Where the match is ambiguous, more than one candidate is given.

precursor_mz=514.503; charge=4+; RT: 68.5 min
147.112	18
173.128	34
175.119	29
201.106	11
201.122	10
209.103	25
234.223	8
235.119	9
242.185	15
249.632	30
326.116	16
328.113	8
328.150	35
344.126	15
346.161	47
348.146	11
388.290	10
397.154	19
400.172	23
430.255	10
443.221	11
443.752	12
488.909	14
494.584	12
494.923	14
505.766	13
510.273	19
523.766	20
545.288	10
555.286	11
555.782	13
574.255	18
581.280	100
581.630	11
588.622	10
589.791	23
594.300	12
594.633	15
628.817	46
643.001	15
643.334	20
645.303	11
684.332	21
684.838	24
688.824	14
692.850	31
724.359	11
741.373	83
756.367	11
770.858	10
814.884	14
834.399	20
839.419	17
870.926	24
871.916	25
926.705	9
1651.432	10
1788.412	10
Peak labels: 175.119 [y1] | 839.419 [y7] | 555.286 [y9++] | 628.817 [y10++] | 692.850 [y11++] | 741.373 [y12++] | 494.584 [y12+++] | 209.103 [b2] | 346.161 [b3] | 574.255 [b5] | 724.359 [y6-H2O] | 684.332 [y11-NH3++] | 328.150 [b3-H2O] | 643.334 [int PQFNR] | 494.923 [y12+++ iso1] | 684.838 [y11-NH3++ iso1]
Candidates:
1. AHHPMPQFNRPEVAMHR - almost certain, 99%
Mods: none; Molecular formula: C89H135N31O22S2; Monoisotopic mass: 2053.9839 Da; Intensity explained: 39%; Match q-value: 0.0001

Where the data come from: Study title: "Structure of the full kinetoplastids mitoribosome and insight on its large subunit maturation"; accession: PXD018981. Species listed for the study: Leishmania tarentolae and Trypanosoma cruzi cruzi. Enzyme used for proteolysis: trypsin. For these measurements the instrument was Q Exactive.